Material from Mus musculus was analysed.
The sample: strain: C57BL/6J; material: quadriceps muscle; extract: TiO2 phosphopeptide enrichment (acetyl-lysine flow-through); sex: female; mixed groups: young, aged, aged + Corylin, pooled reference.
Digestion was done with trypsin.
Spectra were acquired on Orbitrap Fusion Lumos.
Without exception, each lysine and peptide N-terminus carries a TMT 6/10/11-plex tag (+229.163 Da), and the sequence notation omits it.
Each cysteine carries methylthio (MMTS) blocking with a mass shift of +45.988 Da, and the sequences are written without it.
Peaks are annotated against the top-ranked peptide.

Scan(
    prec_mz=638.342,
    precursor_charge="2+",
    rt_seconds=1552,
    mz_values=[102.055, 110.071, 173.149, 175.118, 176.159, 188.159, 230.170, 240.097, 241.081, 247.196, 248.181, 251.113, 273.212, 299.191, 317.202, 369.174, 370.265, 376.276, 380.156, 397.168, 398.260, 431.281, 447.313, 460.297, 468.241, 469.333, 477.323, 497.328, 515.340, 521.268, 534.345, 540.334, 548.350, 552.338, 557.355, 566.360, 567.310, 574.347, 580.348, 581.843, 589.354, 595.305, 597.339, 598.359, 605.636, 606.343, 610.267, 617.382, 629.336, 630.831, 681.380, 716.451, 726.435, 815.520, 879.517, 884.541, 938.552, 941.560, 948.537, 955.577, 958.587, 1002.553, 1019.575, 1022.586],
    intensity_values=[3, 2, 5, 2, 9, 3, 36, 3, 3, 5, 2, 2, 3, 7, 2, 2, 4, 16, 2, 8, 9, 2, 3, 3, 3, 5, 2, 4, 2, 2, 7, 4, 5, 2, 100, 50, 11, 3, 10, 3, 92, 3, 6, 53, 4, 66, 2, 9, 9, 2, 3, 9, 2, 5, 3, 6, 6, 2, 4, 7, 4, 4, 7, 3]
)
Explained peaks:
* 376.276 = y1 +K
* 477.323 = y2 +T
* 534.345 = y3 +G
* 681.380 = y4 +M(+15.99)
* 879.517 = y6 +VV
* 397.168 = b1 +S(+79.97)
* 595.305 = b3 +VV
* 460.297 = y2-NH3
* 617.382 = y4-CH4SO
* 716.451 = y5-CH4SO
* 815.520 = y6-CH4SO
* 398.260 = b2-H3PO4
* 497.328 = b3-H3PO4
* 369.174 = a1
* 468.241 = a2
* 567.310 = a3
* 589.354 = parent-H3PO4++
* 606.343 = parent-CH4SO++
* 629.336 = parent-H2O++
* 230.170 = intact tag
Leading candidate: S(+79.97)VVM(+15.99)GTK
ID confidence: 99%
Also possible: nothing close
Mods: phosphorylation on S1 and oxidation on M4 | Chemical formula: C46[13C]8H97N10[15N]2O18PS | Explained intensity: 45% | Cleavages seen: 5 of 6 | Protein's organism: Mus musculus | Measured neutral mass: 1274.669 Da